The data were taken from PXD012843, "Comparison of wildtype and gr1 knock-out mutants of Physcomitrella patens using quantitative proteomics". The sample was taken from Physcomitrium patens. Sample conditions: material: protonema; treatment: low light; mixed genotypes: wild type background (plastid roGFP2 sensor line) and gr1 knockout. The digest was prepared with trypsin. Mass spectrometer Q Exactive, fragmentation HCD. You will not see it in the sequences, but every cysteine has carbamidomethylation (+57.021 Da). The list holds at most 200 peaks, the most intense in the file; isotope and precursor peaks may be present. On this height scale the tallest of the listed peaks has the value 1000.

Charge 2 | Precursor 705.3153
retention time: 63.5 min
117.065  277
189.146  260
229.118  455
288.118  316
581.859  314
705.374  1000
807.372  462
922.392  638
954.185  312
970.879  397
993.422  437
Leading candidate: IDTSADGGSEGCLK
Est. probability: 0.90
Modified residues: only the fixed ones; Elemental formula: C55H92N16O25S; Theoretical neutral mass: 1408.6140 Da; Mass error: +1.4 ppm; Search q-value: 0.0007
Peaks accounted for: [(922.392, "y9+"), (807.372, "y8+"), (229.118, "b2+"), (993.422, "y10+")]